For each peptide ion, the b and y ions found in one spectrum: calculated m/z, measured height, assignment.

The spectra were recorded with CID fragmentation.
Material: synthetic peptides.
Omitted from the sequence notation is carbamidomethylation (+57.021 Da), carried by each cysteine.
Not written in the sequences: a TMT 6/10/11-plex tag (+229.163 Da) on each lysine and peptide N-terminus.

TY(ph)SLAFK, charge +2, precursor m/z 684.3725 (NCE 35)
331.218	22	b1
376.276	86	y1
523.344	100	y2
574.248	8	b2
594.381	83	y3
661.280	42	b3
707.465	16	y4
774.364	38	b4
794.497	29	y5
845.401	86	b5
992.469	61	b6
1037.527	23	y6

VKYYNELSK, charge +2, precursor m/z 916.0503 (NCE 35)
329.239	8	b1
376.276	31	y1
463.308	17	y2
563.837	8	b5++
573.306	4	y7++
576.392	42	y3
628.358	23	b6++
684.900	13	b7++
686.497	77	b2
705.434	17	y4
728.416	2	b8++
751.935	63	y8++
819.477	19	y5
849.560	100	b3
982.541	37	y6
1012.623	19	b4
1126.666	33	b5
1145.604	63	y7
1255.709	65	b6
1368.793	35	b7
1455.825	48	b8
1502.862	50	y8

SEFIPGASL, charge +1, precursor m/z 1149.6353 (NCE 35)
444.245	2	y5
446.245	17	b2
593.313	50	b3
706.397	100	b4
803.450	2	b5
860.472	5	b6
931.509	20	b7
1018.541	11	b8

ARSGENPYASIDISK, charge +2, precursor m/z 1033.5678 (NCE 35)
376.276	16	y1
457.308	3	b2
463.308	15	y2
471.254	1	b7++
544.340	3	b3
552.785	2	b8++
576.392	66	y3
588.304	2	b9++
601.362	3	b4
631.820	2	b10++
691.419	15	y4
730.405	24	b5
733.390	2	y11++
745.875	23	b12++
761.901	10	y12++
802.418	6	b13++
804.503	6	y5
805.417	2	y13++
844.447	14	b6
845.934	12	b14++
883.468	4	y14++
891.535	14	y6
941.500	2	b7
962.572	8	y7
1104.564	8	b8
1125.635	2	y8
1175.601	13	b9
1222.688	17	y9
1262.633	4	b10
1336.731	18	y10
1375.717	10	b11
1490.744	100	b12
1522.795	12	y12
1603.828	8	b13
1609.827	6	y13
1690.860	10	b14

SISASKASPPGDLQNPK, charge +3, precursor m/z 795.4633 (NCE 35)
317.202	6	b1
376.276	14	y1
430.286	7	b2
472.274	3	y6++
473.328	57	y2
517.318	30	b3
549.311	7	y8++
552.345	33	b7++
587.371	33	y3
588.355	11	b4
595.861	69	b8++
597.838	46	y9++
641.354	3	y10++
644.387	6	b9++
675.387	5	b5
676.872	2	y11++
692.914	4	b10++
715.430	10	y4
721.424	4	b11++
778.938	100	b12++
828.514	53	y5
835.480	15	b13++
855.501	5	y12++
899.017	26	y13++
934.536	6	y14++
943.541	5	y6
956.531	51	b15++
978.052	17	y15++
1000.562	8	y7
1005.057	3	b16++
1032.645	6	b6
1034.594	13	y16++
1097.615	19	y8
1103.682	11	b7
1190.714	37	b8
1194.668	41	y9
1281.700	8	y10
1352.737	4	y11
1556.868	2	b12
1912.054	1	b15

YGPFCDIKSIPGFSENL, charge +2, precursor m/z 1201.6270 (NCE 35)
393.234	4	b1
450.255	4	b2
462.219	1	y4
547.308	2	b3
609.288	1	y5
666.309	4	y6
694.376	6	b4
717.414	4	y11++
720.391	17	b8++
763.362	100	y7
763.908	50	b9++
774.927	2	y12++
820.450	49	b10++
854.407	6	b5
854.943	5	y13++
868.976	3	b11++
876.446	9	y8
897.487	20	b12++
928.477	2	y14++
963.478	4	y9
969.434	74	b6
971.021	48	b13++
977.003	4	y15++
1005.514	5	y16++
1014.537	20	b14++
1079.058	41	b15++
1082.518	17	b7
1136.080	62	b16++
1320.736	12	y10
1433.820	30	y11
1439.776	17	b8
1526.808	20	b9
1548.847	4	y12
1639.892	79	b10
1708.878	1	y13
1793.966	1	b12
1952.999	2	y15